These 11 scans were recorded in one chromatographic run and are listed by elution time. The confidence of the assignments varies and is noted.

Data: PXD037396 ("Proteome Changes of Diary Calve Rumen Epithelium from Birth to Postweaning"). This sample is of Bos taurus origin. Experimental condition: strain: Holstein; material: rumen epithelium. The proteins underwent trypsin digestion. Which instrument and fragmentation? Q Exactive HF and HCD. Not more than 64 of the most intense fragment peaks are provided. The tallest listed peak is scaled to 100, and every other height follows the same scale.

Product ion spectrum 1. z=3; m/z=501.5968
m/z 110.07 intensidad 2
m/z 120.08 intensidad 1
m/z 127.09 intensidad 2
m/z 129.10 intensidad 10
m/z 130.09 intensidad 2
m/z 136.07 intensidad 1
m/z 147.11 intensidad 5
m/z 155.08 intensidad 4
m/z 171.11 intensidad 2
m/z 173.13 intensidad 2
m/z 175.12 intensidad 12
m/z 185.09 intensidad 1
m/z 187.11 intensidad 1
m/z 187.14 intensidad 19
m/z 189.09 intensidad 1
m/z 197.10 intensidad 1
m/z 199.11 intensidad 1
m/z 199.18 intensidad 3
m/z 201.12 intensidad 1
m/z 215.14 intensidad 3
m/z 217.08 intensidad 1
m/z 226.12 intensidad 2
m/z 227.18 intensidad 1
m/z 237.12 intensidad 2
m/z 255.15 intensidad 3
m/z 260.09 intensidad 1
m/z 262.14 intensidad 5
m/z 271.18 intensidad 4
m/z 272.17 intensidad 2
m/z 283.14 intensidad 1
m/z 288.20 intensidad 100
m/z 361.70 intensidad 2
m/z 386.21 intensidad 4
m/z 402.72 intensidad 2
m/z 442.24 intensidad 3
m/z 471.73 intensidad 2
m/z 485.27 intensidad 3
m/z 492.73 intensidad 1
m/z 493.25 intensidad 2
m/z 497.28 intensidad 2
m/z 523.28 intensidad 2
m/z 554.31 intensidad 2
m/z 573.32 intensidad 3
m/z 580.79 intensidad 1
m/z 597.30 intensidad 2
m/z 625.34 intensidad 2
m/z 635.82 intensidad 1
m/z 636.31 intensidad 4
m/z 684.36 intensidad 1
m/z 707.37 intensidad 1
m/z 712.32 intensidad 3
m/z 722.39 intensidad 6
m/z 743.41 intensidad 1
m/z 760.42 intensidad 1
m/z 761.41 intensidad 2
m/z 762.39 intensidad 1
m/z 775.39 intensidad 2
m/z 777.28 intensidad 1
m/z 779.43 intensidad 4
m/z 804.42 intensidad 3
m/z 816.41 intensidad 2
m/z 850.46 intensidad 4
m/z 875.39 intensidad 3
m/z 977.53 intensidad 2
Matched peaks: y1-H2O 129.10; y1-NH3 130.09; y1 147.11; a2 187.14; b2 215.14; y2 262.14; y9^2+ 523.28; y5 573.32; y10^2+ 580.79; y11-H2O^2+ 635.82; y11-NH3^2+ 636.31; y6-NH3 684.36; y7 816.41
Proposed sequence: TLQN[+0.9840]TKDQPTIDK
Confidence in the match: more likely than not
Precursor neutral mass: 1501.769 Da

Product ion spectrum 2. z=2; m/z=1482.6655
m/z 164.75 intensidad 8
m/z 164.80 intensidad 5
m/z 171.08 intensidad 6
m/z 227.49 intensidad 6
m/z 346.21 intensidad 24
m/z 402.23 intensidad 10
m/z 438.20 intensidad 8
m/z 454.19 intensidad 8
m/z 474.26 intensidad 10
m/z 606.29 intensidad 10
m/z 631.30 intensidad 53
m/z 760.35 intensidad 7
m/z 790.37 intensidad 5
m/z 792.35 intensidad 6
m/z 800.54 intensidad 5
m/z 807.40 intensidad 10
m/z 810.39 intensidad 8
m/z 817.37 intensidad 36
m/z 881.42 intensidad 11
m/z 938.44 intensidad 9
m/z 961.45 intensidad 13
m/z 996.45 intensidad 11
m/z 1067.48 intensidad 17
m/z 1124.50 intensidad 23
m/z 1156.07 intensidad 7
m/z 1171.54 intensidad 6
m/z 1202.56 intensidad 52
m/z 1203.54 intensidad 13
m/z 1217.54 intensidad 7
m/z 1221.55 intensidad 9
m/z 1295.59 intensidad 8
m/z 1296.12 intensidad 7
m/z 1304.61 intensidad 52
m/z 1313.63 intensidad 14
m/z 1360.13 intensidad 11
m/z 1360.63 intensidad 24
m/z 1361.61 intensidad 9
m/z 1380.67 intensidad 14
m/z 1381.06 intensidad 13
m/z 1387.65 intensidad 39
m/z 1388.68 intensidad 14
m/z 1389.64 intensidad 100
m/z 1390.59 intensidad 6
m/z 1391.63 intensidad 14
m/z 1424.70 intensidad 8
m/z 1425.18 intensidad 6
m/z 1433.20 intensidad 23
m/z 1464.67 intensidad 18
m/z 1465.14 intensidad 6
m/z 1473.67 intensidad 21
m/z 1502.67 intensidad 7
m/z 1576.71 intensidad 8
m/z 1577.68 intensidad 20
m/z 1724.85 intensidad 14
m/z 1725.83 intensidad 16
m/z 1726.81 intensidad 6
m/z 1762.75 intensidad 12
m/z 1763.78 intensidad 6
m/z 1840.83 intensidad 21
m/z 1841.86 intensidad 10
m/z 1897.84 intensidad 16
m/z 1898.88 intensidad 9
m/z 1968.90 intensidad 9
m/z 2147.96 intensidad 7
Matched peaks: no ion series assigned
Proposed sequence: unidentified
Precursor neutral mass: 2963.316 Da

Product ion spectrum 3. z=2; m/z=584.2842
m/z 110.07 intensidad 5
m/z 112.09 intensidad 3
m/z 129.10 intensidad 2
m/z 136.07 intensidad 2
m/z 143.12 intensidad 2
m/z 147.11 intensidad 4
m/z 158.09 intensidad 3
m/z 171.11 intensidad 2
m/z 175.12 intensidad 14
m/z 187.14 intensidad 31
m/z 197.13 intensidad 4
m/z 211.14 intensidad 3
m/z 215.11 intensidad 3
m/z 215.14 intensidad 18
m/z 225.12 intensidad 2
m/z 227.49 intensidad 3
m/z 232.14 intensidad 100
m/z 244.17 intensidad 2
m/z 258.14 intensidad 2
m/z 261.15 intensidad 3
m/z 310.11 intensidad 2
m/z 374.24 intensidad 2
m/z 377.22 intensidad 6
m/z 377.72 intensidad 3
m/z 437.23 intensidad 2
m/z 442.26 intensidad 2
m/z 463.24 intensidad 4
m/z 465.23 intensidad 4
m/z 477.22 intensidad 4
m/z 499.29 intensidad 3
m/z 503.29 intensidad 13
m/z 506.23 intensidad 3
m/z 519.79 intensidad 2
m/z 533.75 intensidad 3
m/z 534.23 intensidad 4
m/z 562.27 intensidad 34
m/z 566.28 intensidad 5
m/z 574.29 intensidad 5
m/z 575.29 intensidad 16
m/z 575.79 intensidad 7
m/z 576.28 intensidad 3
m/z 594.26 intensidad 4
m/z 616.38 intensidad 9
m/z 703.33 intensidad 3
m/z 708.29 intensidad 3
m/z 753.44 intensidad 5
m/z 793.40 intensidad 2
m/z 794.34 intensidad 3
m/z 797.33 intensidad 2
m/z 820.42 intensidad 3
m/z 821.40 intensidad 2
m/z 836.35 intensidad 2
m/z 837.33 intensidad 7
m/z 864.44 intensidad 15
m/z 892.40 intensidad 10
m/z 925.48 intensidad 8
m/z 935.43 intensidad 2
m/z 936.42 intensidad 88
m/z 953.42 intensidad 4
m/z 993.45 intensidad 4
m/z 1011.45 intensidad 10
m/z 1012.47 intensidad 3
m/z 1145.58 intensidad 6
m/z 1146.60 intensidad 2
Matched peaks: imm. R-NH3 112.09; y1-NH3 158.09; y1 175.12; a2 187.14; b2-H2O 197.13; y2-NH3 215.11; b2 215.14; y2 232.14; a4 437.23; b4 465.23; y8^2+ 477.22; y9^2+ 533.75; y5 574.29; b5 594.26; y6 703.33; a7 793.40; b7 821.40; y7-H2O 836.35; y7-NH3 837.33; y8-H2O 935.43; b8 936.42; y8 953.42; b9 993.45
Proposed sequence: TIVEEVQDGR, carrying a sodium ion in place of a proton (+21.982 Da) at an undetermined site
Confidence in the match: highly likely
Precursor neutral mass: 1166.554 Da

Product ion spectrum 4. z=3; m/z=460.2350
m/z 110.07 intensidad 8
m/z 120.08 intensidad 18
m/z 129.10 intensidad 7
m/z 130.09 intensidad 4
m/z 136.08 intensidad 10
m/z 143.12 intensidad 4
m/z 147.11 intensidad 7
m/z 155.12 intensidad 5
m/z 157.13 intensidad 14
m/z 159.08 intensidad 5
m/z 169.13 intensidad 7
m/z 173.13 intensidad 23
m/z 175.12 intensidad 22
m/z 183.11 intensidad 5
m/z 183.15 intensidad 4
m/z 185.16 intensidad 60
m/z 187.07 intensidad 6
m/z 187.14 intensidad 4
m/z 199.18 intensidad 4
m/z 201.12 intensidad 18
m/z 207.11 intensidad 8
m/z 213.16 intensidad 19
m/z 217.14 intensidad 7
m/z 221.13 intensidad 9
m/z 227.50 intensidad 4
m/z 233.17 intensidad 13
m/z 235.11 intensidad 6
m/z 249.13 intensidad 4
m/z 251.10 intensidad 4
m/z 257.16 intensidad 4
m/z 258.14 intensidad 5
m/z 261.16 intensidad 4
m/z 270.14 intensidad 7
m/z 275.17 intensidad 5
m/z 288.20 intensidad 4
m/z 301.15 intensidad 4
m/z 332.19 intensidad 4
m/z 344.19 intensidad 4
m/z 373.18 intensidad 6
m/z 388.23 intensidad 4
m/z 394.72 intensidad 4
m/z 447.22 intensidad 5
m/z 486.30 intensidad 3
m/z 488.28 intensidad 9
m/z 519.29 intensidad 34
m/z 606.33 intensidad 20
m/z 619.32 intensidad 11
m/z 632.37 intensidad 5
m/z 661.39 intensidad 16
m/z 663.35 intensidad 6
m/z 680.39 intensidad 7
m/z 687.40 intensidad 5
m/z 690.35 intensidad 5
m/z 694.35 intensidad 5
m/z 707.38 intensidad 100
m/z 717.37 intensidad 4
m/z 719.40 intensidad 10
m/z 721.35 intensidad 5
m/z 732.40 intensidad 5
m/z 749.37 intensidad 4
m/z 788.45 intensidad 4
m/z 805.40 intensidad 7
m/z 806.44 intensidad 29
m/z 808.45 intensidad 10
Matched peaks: imm. F 120.08; y1-H2O 129.10; y1-NH3 130.09; y1 147.11; a2 157.13; y2-H2O 257.16; y2-NH3 258.14; y2 275.17; y3 332.19; y4 447.22; y6 690.35
Proposed sequence: ALLDFEDKN[+0.9840]GQK
Confidence in the match: more likely than not
Precursor neutral mass: 1377.683 Da

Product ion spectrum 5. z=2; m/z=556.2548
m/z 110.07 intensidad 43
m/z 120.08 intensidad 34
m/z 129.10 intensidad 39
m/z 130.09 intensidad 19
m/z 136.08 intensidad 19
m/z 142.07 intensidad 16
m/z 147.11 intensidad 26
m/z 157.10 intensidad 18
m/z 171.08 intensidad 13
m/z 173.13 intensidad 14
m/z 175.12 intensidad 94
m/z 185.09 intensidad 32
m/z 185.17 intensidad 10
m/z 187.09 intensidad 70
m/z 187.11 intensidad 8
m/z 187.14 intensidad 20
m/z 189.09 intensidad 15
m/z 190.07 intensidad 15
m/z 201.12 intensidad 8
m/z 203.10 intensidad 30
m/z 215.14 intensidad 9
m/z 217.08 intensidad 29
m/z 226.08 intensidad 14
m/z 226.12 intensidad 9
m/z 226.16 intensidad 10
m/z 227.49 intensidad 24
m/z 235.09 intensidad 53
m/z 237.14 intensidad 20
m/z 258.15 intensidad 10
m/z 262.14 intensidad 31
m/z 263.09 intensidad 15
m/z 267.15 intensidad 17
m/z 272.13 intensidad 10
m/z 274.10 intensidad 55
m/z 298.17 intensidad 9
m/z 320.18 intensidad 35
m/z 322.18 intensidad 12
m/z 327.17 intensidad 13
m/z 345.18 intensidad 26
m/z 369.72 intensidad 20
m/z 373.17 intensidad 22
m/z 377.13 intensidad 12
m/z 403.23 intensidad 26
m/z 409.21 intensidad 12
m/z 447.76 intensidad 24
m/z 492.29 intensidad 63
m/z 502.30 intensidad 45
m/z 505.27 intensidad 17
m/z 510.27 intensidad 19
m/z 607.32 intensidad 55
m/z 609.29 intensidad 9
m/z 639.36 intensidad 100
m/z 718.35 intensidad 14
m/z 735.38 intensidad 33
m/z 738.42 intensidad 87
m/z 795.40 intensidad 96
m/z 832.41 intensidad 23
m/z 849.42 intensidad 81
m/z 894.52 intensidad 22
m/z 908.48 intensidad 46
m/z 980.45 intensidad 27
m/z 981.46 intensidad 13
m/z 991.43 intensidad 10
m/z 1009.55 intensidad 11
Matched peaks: imm. F 120.08; y1 175.12; a2 235.09; b2 263.09; y2 322.18; b3 377.13; y4 492.29; y5 607.32; y6-NH3 718.35; y6 735.38; y7-NH3 832.41; y7 849.42; y8 980.45
Proposed sequence: MMNQN[+0.9840]GLFR
Confidence in the match: almost certain
Mass error: +0.0 ppm
Intensity explained: 28%
Backbone bonds with an ion: 7 of 8
Precursor neutral mass: 1110.495 Da

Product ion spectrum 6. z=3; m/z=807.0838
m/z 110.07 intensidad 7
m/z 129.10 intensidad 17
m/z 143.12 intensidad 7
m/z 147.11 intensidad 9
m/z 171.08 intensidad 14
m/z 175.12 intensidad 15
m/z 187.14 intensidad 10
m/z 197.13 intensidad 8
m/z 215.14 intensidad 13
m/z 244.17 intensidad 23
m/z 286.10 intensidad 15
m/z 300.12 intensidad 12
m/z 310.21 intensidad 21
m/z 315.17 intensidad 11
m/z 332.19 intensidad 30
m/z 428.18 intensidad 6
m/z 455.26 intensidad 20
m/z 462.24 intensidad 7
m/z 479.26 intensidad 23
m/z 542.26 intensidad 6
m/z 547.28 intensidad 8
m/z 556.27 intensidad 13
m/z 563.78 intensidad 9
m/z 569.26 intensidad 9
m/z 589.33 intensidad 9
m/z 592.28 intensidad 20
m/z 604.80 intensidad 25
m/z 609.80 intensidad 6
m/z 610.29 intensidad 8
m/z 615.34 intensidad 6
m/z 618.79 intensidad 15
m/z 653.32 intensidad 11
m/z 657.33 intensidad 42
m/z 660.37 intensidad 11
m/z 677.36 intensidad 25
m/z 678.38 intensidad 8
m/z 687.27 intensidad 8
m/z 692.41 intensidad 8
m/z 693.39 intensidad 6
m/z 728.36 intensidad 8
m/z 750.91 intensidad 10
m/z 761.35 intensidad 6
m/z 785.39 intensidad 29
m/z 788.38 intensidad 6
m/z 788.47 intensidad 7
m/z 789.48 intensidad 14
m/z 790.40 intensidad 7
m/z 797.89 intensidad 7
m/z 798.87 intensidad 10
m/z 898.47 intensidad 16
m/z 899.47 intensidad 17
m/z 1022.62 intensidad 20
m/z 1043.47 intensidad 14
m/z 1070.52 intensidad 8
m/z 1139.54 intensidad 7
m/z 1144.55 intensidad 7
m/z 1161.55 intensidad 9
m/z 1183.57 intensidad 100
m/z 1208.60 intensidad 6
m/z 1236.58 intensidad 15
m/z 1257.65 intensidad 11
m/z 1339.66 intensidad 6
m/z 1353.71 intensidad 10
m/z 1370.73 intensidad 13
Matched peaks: imm. H 110.07; y1-H2O 129.10; y1 147.11; a2 187.14; b2-H2O 197.13; b2 215.14; y4 455.26; y13^2+ 677.36; b13-H2O 1144.55; y13 1353.71
Proposed sequence: LTSGGSFTVSGAPPGNHPSVLPPNK isolated at M+1
Confidence in the match: about even
Precursor neutral mass: 2418.230 Da (M+1 peak)

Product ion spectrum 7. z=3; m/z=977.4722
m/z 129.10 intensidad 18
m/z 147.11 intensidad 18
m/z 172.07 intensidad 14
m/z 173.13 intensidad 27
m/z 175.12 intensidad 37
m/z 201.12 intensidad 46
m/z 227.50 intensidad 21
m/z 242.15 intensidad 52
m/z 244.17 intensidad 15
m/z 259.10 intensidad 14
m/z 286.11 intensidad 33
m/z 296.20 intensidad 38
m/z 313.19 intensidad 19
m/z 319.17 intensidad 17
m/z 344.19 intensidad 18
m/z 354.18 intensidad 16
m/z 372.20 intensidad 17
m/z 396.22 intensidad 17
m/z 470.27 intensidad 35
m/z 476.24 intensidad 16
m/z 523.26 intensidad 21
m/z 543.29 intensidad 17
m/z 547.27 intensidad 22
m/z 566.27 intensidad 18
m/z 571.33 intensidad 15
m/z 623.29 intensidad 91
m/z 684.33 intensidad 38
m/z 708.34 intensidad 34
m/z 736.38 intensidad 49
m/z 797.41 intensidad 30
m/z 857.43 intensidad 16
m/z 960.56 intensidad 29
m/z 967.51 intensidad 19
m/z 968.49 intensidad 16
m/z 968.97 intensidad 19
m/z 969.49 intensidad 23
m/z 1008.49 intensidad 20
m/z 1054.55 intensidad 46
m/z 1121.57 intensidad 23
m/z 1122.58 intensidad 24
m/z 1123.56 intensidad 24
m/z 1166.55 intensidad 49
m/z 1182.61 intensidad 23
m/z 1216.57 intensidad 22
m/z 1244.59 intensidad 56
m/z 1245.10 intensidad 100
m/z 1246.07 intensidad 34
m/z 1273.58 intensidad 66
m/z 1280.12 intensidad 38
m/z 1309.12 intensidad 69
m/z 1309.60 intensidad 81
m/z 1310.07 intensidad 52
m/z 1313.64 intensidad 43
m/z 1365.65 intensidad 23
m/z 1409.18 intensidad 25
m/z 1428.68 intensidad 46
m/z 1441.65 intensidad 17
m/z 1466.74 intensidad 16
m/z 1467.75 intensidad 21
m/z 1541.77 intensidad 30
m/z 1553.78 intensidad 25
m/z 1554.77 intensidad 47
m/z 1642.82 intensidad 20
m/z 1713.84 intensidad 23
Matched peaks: y1-H2O 129.10; y1 147.11; a2 173.13; b2 201.12; b11 1008.49; b12 1121.57; b12 isotope 1122.58
Proposed sequence: TVTFGFGSGPGLSFADLASSNSGDFAFGSK isolated at M+2
Confidence in the match: about even
Precursor neutral mass: 2929.395 Da (M+2 peak)

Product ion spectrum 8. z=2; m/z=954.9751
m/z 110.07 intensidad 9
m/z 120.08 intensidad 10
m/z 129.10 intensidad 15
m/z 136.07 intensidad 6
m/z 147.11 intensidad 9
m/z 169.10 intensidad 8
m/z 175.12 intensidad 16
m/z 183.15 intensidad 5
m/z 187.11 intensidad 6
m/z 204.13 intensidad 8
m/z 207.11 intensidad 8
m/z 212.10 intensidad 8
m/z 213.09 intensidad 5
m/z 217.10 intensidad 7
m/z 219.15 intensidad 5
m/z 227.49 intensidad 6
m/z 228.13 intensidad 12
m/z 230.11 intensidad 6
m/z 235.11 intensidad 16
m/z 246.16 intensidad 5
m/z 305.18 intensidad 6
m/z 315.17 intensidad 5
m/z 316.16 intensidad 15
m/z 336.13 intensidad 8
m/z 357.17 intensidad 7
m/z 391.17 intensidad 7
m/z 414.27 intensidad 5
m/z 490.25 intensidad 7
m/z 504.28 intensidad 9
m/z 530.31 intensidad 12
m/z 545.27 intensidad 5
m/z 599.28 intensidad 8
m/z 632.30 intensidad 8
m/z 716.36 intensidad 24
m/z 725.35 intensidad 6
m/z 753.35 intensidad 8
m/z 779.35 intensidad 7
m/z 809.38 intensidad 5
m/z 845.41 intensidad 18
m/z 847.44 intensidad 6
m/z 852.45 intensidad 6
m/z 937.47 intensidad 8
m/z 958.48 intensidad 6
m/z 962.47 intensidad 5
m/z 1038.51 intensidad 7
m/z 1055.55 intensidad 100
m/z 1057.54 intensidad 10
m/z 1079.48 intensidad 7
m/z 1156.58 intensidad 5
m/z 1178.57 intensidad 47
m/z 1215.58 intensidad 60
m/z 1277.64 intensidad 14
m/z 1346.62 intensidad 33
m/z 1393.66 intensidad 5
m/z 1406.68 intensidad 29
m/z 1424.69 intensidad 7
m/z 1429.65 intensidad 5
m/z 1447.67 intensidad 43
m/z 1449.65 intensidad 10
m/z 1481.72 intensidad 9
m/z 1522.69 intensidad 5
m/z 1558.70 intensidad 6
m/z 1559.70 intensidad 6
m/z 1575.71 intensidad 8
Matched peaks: imm. F 120.08; y1-H2O 129.10; y1 147.11; y2-NH3 187.11; y2 204.13; y3 305.18; b4 357.17; y5 490.25; b7 632.30; b11 1079.48; y11 1178.57; y12 1277.64; y13-H2O 1406.68; y13 1424.69; y14 1481.72
Proposed sequence: AAVDAGFVPNDLQVGQTGK with a sodium ion in place of a proton (+21.982 Da) (unlocalised)
Confidence in the match: highly likely
Precursor neutral mass: 1907.936 Da

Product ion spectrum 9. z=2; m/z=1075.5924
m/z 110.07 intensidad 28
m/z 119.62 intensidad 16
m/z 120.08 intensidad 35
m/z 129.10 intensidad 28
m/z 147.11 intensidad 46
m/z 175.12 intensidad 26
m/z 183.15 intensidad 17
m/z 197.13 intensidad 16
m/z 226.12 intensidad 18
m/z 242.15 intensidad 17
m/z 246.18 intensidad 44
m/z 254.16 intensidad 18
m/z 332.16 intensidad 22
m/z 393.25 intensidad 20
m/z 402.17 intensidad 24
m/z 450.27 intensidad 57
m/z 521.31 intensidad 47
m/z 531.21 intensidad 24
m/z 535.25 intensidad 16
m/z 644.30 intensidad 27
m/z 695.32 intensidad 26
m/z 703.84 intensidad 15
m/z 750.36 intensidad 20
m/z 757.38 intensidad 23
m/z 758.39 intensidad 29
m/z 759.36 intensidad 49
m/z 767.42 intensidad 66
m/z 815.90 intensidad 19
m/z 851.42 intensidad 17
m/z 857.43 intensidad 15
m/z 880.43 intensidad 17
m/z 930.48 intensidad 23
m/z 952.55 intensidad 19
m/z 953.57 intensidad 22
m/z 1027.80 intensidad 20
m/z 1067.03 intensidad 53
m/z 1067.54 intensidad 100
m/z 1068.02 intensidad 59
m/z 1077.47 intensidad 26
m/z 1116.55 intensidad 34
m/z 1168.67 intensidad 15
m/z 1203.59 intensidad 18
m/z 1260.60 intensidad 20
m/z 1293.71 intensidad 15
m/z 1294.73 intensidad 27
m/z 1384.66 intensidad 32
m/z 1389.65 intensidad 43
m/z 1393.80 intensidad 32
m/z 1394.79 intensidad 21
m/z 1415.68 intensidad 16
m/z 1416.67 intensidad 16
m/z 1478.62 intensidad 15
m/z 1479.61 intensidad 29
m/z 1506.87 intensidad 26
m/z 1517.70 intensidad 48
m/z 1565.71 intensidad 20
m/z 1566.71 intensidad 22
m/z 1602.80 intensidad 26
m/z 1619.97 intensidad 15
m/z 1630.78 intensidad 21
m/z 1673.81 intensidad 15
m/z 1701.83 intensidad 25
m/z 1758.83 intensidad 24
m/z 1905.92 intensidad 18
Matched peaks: no ion series assigned
Proposed sequence: no reliable match
Precursor neutral mass: 2149.170 Da

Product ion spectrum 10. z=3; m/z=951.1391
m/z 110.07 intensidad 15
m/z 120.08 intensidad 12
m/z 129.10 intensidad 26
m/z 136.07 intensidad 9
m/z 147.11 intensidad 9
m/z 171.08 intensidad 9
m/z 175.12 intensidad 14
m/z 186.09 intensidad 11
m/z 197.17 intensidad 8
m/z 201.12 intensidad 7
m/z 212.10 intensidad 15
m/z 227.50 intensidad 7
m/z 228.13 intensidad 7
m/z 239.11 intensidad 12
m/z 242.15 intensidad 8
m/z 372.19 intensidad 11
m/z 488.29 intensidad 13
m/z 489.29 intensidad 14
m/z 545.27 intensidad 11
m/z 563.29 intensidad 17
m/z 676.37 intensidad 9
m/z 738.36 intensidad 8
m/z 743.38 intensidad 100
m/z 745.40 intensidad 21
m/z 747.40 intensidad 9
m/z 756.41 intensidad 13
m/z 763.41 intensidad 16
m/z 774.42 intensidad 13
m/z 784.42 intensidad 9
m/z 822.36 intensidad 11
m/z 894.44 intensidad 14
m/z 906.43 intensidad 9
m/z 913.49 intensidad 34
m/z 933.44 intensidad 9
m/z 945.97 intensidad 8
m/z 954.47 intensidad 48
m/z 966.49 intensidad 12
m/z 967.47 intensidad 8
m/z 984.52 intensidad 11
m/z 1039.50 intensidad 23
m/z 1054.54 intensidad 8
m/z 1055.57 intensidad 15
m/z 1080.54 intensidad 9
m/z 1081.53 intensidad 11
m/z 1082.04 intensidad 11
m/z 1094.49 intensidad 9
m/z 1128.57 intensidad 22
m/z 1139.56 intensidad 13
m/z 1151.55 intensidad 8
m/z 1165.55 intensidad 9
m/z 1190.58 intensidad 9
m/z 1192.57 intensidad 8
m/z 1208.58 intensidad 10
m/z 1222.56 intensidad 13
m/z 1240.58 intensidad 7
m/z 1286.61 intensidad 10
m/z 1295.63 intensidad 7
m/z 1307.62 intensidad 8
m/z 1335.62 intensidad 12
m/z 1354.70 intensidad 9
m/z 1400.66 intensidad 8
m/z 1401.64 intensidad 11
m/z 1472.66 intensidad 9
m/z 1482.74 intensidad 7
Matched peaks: imm. F 120.08; y1 175.12; int AGI 242.15; y7^2+ 372.19; y7 743.38; b8-H2O 756.41; b8 774.42; y9 913.49; y20^2+ 954.47; y10 984.52; y22^2+ 1039.50; y12 1128.57
Proposed sequence: GFTGLQGLP[+15.9949]GPP[+15.9949]GPTGEQGSAGIP[+15.9949]GPFGPR
Confidence in the match: less likely
Precursor neutral mass: 2850.395 Da

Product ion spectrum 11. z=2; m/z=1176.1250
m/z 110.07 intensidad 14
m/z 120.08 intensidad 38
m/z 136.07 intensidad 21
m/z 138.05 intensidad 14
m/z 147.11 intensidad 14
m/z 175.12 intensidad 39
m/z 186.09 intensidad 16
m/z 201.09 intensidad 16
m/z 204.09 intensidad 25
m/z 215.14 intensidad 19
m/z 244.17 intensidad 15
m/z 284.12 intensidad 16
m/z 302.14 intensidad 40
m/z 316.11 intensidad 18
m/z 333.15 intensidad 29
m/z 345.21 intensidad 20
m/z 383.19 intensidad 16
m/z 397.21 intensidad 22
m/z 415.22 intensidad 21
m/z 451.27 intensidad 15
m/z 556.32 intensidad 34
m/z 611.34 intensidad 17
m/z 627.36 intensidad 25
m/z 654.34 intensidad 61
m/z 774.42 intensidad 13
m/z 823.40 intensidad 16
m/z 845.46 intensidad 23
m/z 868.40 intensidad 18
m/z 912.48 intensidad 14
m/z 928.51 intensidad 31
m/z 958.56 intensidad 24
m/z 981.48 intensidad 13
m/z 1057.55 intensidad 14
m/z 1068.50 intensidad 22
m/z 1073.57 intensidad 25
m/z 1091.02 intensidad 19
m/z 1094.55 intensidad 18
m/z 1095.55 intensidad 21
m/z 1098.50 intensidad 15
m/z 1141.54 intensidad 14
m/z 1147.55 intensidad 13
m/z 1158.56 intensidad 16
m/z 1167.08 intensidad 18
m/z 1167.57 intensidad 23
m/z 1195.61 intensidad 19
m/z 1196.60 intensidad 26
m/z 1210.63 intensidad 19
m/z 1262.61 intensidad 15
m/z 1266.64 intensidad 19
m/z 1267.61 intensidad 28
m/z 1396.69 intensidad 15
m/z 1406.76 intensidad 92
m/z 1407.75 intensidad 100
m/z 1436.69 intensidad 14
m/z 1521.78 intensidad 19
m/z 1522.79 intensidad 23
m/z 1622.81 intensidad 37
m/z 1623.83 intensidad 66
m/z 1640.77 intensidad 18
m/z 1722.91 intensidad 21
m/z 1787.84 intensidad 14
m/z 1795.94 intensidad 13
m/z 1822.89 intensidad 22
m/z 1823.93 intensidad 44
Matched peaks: imm. H 110.07; imm. F 120.08; y1 175.12; b2 201.09; b3-H2O 284.12; b3 302.14; b4-H2O 397.21; b4 415.22; y5 556.32; b6-H2O 611.34; y6 627.36; y7 774.42; y8 845.46; y9 958.56; y10 1073.57; y11 1210.63; y13 1406.76; y13 isotope 1407.75; y14 1521.78; y14 isotope 1522.79; y15 1622.81
Proposed sequence: AETLLTVTDPVHDIAFAPNLGR isolated at M+1
Confidence in the match: almost certain
Intensity explained: 42%
Backbone bonds with an ion: 14 of 21
Precursor neutral mass: 2350.235 Da (M+1 peak)